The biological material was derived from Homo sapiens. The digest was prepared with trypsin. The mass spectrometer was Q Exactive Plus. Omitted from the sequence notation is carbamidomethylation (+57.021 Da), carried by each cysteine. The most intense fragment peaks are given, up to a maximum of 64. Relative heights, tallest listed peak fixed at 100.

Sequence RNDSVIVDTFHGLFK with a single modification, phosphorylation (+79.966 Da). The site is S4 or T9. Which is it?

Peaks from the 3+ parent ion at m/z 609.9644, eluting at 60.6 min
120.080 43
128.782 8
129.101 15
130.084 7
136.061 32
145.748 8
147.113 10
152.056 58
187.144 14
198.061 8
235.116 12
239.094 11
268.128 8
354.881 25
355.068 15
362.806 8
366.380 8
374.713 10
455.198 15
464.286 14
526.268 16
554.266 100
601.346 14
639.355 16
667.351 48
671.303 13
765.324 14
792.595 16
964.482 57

Evidence: b6 at 765.324 and y8 at 964.482. Fits S4. Does not fit T9. S4 carries the modification: RNDS(ph)VIVDTFHGLFK.

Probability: 99%
Identified fragments: 554.266 is b5-H3PO4, 964.482 is y8, 667.351 is b6-H3PO4, 120.080 is immonium F, 455.198 is b4-H3PO4, 129.101 is y1-H2O, 765.324 is b6, 601.346 is y5, 464.286 is y4, 147.113 is y1, 374.713 is y6²⁺, 130.084 is y1-NH3